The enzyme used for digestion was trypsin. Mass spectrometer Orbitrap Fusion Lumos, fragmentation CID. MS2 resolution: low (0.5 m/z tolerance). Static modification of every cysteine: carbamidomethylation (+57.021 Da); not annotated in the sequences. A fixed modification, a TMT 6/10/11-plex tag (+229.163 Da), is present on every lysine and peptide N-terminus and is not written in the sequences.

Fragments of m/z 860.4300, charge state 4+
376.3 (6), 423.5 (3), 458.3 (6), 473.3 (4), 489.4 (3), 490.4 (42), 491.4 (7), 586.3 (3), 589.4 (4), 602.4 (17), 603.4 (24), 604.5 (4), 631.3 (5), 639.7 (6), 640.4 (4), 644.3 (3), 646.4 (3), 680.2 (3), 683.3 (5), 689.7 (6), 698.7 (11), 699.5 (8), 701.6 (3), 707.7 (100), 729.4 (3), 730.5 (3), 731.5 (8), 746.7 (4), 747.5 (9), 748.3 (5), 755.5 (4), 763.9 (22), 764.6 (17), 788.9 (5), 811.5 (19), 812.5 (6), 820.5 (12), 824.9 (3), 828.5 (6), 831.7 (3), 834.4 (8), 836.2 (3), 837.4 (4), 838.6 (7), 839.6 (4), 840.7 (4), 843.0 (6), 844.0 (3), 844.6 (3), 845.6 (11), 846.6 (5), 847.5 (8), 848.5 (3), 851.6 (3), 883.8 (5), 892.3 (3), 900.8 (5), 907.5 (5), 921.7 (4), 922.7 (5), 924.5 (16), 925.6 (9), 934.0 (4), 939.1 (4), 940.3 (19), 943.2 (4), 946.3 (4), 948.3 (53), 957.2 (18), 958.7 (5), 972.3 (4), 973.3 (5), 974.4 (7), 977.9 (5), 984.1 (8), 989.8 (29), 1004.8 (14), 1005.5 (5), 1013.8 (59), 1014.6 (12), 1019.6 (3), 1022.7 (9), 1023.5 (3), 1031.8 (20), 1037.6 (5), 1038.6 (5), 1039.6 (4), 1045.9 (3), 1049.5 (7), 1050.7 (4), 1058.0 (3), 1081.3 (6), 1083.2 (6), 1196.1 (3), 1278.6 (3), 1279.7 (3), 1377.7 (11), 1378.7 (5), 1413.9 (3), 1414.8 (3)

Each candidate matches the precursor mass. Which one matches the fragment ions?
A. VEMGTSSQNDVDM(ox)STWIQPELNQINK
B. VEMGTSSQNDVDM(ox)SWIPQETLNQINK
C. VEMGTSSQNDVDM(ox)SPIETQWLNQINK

Which one? B, VEMGTSSQNDVDM(ox)SWIPQETLNQINK. Matching b and y ions: 21 for A, 24 for B and 21 for C.

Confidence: 0.99
Ions assigned:
y(1) 376.3
b(2) 458.3
y(2)-NH3 473.3
y(2) 490.4
y(2) iso1 491.4
b(3) 589.4
y(3) 603.4
y(3) iso1 604.5
b(4) 646.4
y(10)²⁺ 707.7
b(5)-H2O 729.4
y(4) 731.5
b(5) 747.5
b(5) iso1 748.3
y(11)²⁺ 763.9
b(13)-H2O²⁺ 811.5
b(13)²⁺ 820.5
b(6) 834.4
y(5) 845.6
y(5) iso1 846.6
b(15)-H2O²⁺ 948.3
b(15)²⁺ 957.2
y(6) 958.7
b(16)²⁺ 1013.8
y(15)-H2O²⁺ 1022.7
y(15)²⁺ 1031.8
b(8) 1049.5
b(10) 1278.6
b(10) iso1 1279.7
b(11) 1377.7
b(11) iso1 1378.7
y(10) 1413.9
y(10) iso1 1414.8